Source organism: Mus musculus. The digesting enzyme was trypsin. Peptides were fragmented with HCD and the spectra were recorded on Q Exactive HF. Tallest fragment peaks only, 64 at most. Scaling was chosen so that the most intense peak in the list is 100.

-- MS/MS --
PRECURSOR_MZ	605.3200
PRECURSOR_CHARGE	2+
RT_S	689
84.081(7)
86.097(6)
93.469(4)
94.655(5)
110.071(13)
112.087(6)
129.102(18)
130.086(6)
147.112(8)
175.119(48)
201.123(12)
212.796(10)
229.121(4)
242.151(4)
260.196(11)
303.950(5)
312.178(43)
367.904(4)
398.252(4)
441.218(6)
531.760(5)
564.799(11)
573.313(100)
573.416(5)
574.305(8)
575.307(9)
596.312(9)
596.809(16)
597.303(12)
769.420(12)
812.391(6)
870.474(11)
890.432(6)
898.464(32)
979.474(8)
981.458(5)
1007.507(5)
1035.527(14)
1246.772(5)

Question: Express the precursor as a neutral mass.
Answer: The m/z less the proton mass (1.00728), all multiplied by 2, is 1208.625 Da.

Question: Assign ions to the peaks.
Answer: 86.097 -> imm L/I | 110.071 -> imm H | 112.087 -> imm R-NH3 | 175.119 -> y1 | 242.151 -> b2 | 312.178 -> y2 | 398.252 -> b3 | 441.218 -> y3 | 596.312 -> parent-H2O++ | 596.809 -> parent-NH3++ | 769.420 -> b6 | 812.391 -> y6 | 870.474 -> a7 | 898.464 -> b7 | 1035.527 -> b8

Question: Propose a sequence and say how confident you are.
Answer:
1. LQRLEEEHR (very high, 99%)